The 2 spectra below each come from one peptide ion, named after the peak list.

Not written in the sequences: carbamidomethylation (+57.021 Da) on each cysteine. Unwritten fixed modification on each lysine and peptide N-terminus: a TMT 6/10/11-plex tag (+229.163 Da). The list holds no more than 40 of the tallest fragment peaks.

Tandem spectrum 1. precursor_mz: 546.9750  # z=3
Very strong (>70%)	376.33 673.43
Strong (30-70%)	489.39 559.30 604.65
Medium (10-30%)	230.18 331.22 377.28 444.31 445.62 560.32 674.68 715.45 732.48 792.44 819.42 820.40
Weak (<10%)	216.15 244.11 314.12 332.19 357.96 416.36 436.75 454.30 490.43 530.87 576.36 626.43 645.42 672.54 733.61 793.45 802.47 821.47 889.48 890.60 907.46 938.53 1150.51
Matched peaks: {"y1": 376.33, "y2": 489.39, "y4": 732.48, "y5": 819.42, "b1": 331.22, "b2": 444.31, "b3": 559.30, "b4": 673.43, "b5": 820.40, "b6": 907.46, "b6++": 454.30, "b8": 1150.51, "y4-NH3": 715.45, "b6-H2O": 889.48, "a2": 416.36, "a4": 645.42, "a5": 792.44, "y1 isotope": 377.28, "y2 isotope": 490.43, "b3 isotope": 560.32, "y4 isotope": 733.61, "b5 isotope": 821.47, "b6-H2O isotope": 890.60}
Peptide matches:
1. TIN[Deamidated]NFSQDIK	0.85
2. TINN[Deamidated]FSQDIK	0.10
Localization is not certain.
Mods: deamidation on N3
Precursor error: +0.1 ppm
Residues whose order the peaks leave open: Q7-D8

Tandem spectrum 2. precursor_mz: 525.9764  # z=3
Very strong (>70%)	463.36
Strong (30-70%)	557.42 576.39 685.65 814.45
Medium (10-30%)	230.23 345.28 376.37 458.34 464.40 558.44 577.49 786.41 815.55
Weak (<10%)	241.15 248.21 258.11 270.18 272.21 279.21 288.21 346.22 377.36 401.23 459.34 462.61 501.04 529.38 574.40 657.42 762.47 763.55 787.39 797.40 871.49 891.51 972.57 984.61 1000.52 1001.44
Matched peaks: {"y1": 376.37, "y2": 463.36, "y3": 576.39, "y4": 762.47, "y5": 891.51, "b1": 345.28, "b2": 458.34, "b4": 685.65, "b5": 814.45, "b6": 1000.52, "b6++": 501.04, "a3": 529.38, "b3 or b7++": 557.42, "y1 isotope": 377.36, "b2 isotope": 459.34, "y2 isotope": 464.40, "y3 isotope": 577.49, "y4 isotope": 763.55, "b5 isotope": 815.55, "b6 isotope": 1001.44}
Peptide matches:
1. N[Deamidated]LVQEWLSK	0.99
Mods: deamidation on N1
Precursor error: -0.0 ppm
Residues whose order the peaks leave open: V3-Q4

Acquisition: Taxon: Mus musculus. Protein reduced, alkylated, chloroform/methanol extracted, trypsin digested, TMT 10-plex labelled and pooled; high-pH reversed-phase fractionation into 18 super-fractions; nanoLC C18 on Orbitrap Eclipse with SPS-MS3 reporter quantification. The proteins underwent trypsin digestion. The peptides were measured on Orbitrap Eclipse. Fragment masses are of low resolution, good to about 0.5 m/z.